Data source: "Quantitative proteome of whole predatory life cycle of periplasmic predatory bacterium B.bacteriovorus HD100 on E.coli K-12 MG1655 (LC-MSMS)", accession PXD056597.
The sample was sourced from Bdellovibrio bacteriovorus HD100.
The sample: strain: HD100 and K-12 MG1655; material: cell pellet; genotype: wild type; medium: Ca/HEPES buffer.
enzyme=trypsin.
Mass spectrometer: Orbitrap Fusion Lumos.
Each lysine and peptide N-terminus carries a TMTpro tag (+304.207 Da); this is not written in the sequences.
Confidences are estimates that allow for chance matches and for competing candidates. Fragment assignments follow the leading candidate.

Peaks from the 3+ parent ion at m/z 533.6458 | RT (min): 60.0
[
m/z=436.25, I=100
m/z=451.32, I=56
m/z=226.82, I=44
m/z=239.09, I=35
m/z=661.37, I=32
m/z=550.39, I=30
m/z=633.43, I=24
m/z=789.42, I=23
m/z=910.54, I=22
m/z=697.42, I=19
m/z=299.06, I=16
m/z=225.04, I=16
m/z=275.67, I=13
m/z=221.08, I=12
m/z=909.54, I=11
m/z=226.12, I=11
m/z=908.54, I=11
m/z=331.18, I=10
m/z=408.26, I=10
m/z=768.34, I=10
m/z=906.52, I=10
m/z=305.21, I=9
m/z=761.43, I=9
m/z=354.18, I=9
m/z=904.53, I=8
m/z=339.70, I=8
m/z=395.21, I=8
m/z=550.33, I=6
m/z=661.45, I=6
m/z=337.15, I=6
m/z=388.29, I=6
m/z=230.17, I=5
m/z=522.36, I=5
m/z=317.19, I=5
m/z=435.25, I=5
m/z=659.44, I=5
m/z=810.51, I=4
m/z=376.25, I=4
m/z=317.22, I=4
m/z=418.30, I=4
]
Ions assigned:
451.32 y1 +K
550.39 y2 +V
697.42 y3 +M[Oxidation]
810.51 y4 +I
436.25 b1 +M
661.37 b3 +PQ
789.42 b4 +Q
633.43 y3-CH4SO
408.26 a1
761.43 a4
226.12 internal-PQ
354.18 internal-PQQ
305.21 intact tag
Best match: MPQQIM[Oxidation]VK (near certain)
PTMs: oxidation on M6 | Formula: C58[13C]14H125N13[15N]4O18S2 | Calculated mass: 1597.9181 Da | Explained intensity: 53% | Bond coverage: 6 of 7 | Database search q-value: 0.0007 | Precursor neutral mass: 1597.916 Da